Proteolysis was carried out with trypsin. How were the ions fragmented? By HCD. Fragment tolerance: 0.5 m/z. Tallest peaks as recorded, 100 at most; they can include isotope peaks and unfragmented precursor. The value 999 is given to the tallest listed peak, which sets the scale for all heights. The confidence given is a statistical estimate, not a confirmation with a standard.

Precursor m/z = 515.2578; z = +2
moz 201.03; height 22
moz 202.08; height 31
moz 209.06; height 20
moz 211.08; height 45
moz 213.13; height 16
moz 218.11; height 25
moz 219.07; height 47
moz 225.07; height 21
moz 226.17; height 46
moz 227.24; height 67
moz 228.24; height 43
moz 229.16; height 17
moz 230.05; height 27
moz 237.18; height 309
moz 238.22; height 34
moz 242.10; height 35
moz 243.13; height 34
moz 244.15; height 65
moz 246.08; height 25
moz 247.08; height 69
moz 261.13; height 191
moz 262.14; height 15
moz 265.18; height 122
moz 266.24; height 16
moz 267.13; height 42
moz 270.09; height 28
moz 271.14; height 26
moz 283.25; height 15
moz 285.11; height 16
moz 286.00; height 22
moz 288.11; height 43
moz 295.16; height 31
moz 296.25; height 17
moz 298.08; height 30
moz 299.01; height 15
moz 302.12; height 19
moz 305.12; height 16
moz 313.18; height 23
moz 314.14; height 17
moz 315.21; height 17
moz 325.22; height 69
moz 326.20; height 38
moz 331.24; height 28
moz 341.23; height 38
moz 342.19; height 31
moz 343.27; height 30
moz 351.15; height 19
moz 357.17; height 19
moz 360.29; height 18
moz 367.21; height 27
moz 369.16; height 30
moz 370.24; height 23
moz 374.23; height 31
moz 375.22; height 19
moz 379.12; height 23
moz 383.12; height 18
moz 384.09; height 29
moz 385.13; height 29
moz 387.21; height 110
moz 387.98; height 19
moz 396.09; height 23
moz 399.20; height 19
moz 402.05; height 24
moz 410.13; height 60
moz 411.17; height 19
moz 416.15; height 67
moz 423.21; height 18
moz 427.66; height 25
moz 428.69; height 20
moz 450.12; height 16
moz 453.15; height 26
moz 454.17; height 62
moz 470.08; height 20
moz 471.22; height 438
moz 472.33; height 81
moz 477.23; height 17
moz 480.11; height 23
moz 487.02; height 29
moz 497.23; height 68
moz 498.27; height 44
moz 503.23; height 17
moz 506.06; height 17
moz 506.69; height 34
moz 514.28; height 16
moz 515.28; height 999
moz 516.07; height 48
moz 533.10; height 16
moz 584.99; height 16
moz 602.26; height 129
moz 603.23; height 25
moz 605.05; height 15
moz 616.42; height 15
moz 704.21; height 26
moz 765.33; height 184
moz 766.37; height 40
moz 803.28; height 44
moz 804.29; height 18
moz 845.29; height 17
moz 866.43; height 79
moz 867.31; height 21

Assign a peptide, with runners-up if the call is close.
* YTYMPINK - secure

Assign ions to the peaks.
y(2) at 261.13; y(3) at 374.23; y(4) at 471.22; y(5) at 602.26; y(6) at 765.33; y(7) at 866.43; b(2) at 265.18; y(2)-NH3 at 244.15; y(3)-NH3 at 357.17; b(2)-H2O at 247.08; b(3)-H2O at 410.13; a(2) at 237.18; b(3)-H2O+i at 411.17; y(4)+i at 472.33; y(5)+i at 603.23; y(6)+i at 766.37; y(7)+i at 867.31

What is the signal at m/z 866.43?
m/z 866.43 is due to y(7), that is, the last 7 residues (TYMPINK), charge 1+.

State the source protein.
Oligopeptide ABC transporter periplasmic oligopeptide-binding protein OppA (oppA, A0A165B611), residues 188 to 195.